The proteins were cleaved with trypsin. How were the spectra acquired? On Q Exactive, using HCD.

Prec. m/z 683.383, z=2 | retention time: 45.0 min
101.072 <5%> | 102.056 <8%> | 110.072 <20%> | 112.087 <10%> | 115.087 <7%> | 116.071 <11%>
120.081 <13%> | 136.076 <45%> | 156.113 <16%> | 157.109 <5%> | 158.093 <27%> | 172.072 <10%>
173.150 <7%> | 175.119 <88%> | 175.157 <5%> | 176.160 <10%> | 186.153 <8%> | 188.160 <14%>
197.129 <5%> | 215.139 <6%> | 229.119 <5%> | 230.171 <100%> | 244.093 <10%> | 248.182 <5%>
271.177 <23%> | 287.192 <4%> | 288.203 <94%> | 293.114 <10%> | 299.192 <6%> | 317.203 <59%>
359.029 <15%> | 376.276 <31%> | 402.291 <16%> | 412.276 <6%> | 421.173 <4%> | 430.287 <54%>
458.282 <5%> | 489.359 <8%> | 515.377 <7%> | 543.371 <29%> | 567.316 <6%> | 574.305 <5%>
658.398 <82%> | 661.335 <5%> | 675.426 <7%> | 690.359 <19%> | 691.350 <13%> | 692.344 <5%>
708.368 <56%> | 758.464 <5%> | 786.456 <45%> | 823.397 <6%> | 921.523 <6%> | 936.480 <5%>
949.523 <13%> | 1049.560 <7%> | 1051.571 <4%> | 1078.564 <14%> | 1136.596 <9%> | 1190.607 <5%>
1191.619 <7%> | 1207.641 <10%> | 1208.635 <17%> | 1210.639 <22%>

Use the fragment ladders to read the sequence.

With a charge of 2+, the precursor at m/z 683.383 amounts to 1364.751 Da as a neutral molecule.

y ladder, read from the C-terminal end, beginning with water plus a proton (19.018):
y1 175.119: +156.101 = R
y2 288.203: +113.084 = L/I
y? 708.368: +420.165 = residues left unassigned
y? 823.397: +115.029 = D
y? 936.480: +113.083 = L/I
y? 1049.560: +113.080 = L/I
The gap from the last y ion to the whole peptide (MH+) is 316.20, which corresponds to S with the terminal +229.16

b-ion ladder, read starting at the N-terminus, from a single proton (1.007):
b1 317.203: +316.196 = S with the terminal +229.16
b2 430.287: +113.084 = L/I
b3 543.371: +113.084 = L/I
b4 658.398: +115.027 = D
b5 786.456: +128.058 = Q
b6 949.523: +163.067 = Y
b7 1078.564: +129.041 = E
From: last b ion; to: whole peptide (MH+ - H2O); difference: 269.18 = a gap, perhaps L/I + R

We match the spectrum to (+229.16)-SIIDQYELR, calculated mass 1364.750 Da. The steps do not tell L from I, so the letters chosen there are not shown by the ladders.

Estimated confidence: very high, 99%
Peak identities: 175.119 (y1 +R), 288.203 (y2 +L), 708.368 (y5 +QYE), 823.397 (y6 +D), 936.480 (y7 +I), 1049.560 (y8 +I), 317.203 (b1 +(+229.16)-S), 430.287 (b2 +I), 543.371 (b3 +I), 658.398 (b4 +D), 786.456 (b5 +Q), 949.523 (b6 +Y), 1078.564 (b7 +E), 157.109 (y1-H2O), 158.093 (y1-NH3), 271.177 (y2-NH3), 690.359 (y5-H2O), 412.276 (b2-H2O), 402.291 (a2), 515.377 (a3), 758.464 (a5), 921.523 (a6), 229.119 (int ID), 244.093 (int DQ), 293.114 (int YE), 421.173 (int QYE), 101.072 (imm. Q), 102.056 (imm. E), 112.087 (imm. R-NH3), 136.076 (imm. Y), 230.171 (cleaved tag)